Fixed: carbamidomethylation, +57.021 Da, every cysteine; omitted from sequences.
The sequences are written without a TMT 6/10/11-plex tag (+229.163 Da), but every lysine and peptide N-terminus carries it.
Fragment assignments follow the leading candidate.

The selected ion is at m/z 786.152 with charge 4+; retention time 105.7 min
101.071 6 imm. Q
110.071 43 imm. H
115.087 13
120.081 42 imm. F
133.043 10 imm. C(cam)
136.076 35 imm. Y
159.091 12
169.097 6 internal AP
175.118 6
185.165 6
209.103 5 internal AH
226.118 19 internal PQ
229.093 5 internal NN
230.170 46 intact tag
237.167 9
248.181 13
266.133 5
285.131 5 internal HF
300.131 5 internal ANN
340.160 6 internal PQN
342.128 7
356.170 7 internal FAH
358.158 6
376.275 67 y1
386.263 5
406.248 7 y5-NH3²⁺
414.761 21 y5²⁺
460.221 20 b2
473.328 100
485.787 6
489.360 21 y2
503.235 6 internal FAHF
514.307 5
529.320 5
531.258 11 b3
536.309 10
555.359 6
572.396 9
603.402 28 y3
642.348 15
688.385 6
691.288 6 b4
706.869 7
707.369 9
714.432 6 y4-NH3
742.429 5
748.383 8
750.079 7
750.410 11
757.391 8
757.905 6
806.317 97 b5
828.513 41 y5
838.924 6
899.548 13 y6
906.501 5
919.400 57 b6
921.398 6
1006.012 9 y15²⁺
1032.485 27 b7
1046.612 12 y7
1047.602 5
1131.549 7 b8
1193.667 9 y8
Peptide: DDACDLLVANNYFAHFFAPQNLK (near certain)
Mods: only the fixed ones | Calculated mass: 3140.5795 Da | Backbone bonds with an ion: 14 of 22 | Protein: Inter-alpha-trypsin inhibitor heavy chain H1 (ITIH1, Q0VCM5) | Taxon: Bos taurus | Measured neutral mass: 3140.579 Da | Residues whose order the peaks leave open: D1-D2, A9-H15, P19-Q20

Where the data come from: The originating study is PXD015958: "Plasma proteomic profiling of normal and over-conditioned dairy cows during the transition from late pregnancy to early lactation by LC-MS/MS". This sample is of Bos taurus origin. Conditions of this sample: strain: Holstein; material: blood plasma. The proteins were cleaved with trypsin. Which instrument? Q Exactive Plus.